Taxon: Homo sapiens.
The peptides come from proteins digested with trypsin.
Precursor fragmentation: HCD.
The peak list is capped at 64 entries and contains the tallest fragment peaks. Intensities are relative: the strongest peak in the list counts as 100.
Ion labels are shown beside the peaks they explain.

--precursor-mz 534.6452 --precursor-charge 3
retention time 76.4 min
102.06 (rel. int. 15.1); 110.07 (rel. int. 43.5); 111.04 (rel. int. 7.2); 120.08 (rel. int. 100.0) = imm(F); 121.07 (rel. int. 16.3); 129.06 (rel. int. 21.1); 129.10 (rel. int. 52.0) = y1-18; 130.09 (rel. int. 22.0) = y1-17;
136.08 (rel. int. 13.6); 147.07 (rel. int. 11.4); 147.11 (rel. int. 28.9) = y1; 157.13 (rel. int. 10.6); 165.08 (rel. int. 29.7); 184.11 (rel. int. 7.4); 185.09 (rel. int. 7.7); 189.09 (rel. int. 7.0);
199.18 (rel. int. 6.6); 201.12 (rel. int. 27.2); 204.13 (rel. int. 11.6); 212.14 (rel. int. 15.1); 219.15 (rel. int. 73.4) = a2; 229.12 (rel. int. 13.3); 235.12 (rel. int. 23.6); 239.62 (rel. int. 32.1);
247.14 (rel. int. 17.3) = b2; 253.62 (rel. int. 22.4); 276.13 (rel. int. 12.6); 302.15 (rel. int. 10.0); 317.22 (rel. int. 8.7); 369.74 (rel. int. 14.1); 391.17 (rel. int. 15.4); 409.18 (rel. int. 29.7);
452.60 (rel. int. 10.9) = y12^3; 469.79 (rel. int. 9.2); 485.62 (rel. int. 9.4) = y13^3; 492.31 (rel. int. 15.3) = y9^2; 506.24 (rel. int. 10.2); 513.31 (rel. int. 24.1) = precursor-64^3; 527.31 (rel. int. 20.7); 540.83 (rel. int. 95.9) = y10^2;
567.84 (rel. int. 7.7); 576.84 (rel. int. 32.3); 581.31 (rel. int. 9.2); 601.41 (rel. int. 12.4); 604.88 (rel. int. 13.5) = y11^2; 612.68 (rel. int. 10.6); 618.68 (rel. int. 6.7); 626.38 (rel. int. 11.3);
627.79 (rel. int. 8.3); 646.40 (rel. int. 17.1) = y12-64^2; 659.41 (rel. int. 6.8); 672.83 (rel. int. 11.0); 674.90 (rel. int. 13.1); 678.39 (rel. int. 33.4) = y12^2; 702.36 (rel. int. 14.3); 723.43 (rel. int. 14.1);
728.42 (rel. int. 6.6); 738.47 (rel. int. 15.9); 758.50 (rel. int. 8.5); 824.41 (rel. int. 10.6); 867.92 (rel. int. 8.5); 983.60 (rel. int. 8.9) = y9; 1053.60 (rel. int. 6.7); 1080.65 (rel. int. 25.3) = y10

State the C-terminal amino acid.
K, lysine.

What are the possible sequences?
  FVM(ox)KPPQVVRVGTK, very strong